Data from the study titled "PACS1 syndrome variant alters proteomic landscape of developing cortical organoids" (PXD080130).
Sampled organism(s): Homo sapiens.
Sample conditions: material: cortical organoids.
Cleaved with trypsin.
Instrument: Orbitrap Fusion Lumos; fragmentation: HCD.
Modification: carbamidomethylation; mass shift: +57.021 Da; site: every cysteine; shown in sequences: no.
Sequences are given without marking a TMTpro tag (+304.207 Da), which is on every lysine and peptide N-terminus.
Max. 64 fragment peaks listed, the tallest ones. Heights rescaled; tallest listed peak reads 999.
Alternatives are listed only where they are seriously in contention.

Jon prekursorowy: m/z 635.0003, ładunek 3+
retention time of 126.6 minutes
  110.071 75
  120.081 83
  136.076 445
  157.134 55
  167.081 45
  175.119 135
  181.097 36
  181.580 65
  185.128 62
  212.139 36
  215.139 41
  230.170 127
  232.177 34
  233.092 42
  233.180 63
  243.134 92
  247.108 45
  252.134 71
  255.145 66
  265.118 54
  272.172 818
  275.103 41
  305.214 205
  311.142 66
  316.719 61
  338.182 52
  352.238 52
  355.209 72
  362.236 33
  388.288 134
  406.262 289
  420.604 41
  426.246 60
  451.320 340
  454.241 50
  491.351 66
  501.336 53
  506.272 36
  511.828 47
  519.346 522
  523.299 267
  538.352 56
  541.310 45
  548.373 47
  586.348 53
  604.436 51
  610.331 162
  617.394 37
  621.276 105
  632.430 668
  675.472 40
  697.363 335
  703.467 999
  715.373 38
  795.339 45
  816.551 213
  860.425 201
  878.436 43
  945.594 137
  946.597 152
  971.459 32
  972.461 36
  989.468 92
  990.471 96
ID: TILALEYSSPAT[+79.9663]PR [almost certain, 99%]
PTMs: phosphorylation on T12 | Formula: C76[13C]7H137N18[15N]2O28P | Error: -1.8 ppm | Explained intensity: 76% | Cleavages seen: 10 of 13 | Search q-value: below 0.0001 | Protein match: XK-related protein 7 (XKR7, Q5GH72) | Residues: 547-560 | Observed mass: 1901.979 Da
Fragment annotation:
* 175.119 = y1 +R
* 272.172 = y2 +P
* 621.276 = y5 +PAT[+79.9663]
* 311.142 = y5^2+
* 795.339 = y7 +SS
* 406.262 = b1 +T
* 519.346 = b2 +I
* 632.430 = b3 +L
* 703.467 = b4 +A
* 816.551 = b5 +L
* 945.594 = b6 +E
* 255.145 = y2-17
* 355.209 = y3-98
* 426.246 = y4-98
* 523.299 = y5-98
* 610.331 = y6-98
* 697.363 = y7-98
* 860.425 = y8-98
* 989.468 = y9-98
* 501.336 = b2-18
* 491.351 = a2
* 604.436 = a3
* 675.472 = a4
* 157.134 = internal LA-28
* 185.128 = internal LA
* 215.139 = internal LE-28
* 243.134 = internal LE
* 136.076 = imm Y
* 305.214 = tag ion
* 946.597 = b6 13C
* 990.471 = y9-98 13C